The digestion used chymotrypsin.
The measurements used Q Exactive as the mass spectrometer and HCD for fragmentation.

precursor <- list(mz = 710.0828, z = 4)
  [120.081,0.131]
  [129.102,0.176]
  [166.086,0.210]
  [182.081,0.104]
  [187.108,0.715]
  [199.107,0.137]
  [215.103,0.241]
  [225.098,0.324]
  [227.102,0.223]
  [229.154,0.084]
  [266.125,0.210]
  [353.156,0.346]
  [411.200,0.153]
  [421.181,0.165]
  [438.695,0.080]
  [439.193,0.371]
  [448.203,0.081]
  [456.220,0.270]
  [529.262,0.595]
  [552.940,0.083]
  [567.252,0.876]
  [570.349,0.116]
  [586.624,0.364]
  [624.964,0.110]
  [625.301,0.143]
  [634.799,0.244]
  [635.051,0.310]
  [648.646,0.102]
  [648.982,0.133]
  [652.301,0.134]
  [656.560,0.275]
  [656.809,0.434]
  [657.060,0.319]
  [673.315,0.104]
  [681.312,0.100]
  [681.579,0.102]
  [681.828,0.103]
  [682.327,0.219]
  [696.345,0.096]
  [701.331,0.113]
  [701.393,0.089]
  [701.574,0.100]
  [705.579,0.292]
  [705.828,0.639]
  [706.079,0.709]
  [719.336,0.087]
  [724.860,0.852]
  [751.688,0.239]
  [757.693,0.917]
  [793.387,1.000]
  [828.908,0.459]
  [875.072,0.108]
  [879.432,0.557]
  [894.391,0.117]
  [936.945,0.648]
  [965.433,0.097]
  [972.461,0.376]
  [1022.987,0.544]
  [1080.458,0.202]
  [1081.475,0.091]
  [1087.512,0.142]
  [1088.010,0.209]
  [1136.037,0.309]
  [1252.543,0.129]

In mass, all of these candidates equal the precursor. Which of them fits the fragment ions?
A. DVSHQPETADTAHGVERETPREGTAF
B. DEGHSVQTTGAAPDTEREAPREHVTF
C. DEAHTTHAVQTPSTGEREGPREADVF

It is A, DVSHQPETADTAHGVERETPREGTAF.

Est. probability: 0.99
Peak annotations: 120.081 [imm. F], 166.086 [y1], 187.108 [a2], 199.107 [internal-TP], 215.103 [b2], 225.098 [internal-SH], 227.102 [internal-PE], 266.125 [internal-HQ], 353.156 [internal-SHQ], 411.200 [a4], 421.181 [b4-H2O], 438.695 [b8-H2O^2], 439.193 [b4], 529.262 [y14^3], 552.940 [y15^3], 567.252 [b5], 586.624 [y16^3], 624.964 [y17^3], 625.301 [y17^3 13C], 634.799 [y23^4], 635.051 [y23^4 13C], 648.646 [y18^3], 648.982 [y18^3 13C], 656.560 [y24^4], 656.809 [y24^4 13C], 657.060 [y24^4 13C2], 682.327 [y19^3], 696.345 [y12^2], 705.579 [parent-H2O^4], 705.828 [parent-NH3^4], 706.079 [parent-NH3^4 13C], 724.860 [y13^2], 757.693 [y21^3], 793.387 [y14^2], 828.908 [y15^2], 875.072 [y24^3], 879.432 [y16^2], 894.391 [b8], 936.945 [y17^2], 965.433 [b9], 972.461 [y18^2], 1022.987 [y19^2], 1080.458 [b10], 1087.512 [y20^2], 1088.010 [y20^2 13C], 1136.037 [y21^2], 1252.543 [b12]